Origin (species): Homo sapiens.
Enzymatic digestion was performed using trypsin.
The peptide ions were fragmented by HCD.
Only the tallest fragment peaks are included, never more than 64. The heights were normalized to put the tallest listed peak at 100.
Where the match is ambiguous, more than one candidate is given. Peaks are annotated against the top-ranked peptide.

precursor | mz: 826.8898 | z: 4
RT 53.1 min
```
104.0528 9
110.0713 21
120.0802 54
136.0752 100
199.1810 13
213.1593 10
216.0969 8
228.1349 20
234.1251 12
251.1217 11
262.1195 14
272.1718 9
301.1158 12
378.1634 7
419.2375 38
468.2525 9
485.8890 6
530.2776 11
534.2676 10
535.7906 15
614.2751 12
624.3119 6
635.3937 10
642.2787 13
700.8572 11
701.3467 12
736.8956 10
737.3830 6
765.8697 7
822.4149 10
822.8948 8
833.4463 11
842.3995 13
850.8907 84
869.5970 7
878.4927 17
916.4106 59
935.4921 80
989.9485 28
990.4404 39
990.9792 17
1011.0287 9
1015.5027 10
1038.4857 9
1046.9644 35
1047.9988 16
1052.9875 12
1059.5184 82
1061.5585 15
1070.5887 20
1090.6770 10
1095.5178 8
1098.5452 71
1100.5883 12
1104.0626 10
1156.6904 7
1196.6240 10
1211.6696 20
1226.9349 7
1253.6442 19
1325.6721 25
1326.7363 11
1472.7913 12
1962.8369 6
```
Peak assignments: 136.0752 immonium Y, 850.8907 y14^2+, 1059.5184 y8, 935.4921 b10, 1098.5452 b11, 916.4106 y15^2+, 120.0802 immonium F, 419.2375 y3, 1046.9644 y17^2+, 989.9485 y16^2+, 1325.6721 b13, 110.0713 immonium H, 228.1349 internal-LN, 262.1195 internal-NF, 199.1810 a2, 234.1251 internal-NF-CO, 301.1158 internal-GNE, 833.4463 y6, 534.2676 y4, 635.3937 b6, 272.1718 y2, 104.0528 immonium M, 468.2525 b10^2+
Potential peptides:
1. LITHGLGGEGYLNFMGNEFGHPEWLDFPR as its M+1 isotope (prob. 80%)
2. LITHGLGGEGYLN(+0.98)FMGNEFGHPEWLDFPR (prob. 10%)
Measured neutral mass: 3303.530 Da (M+1 peak)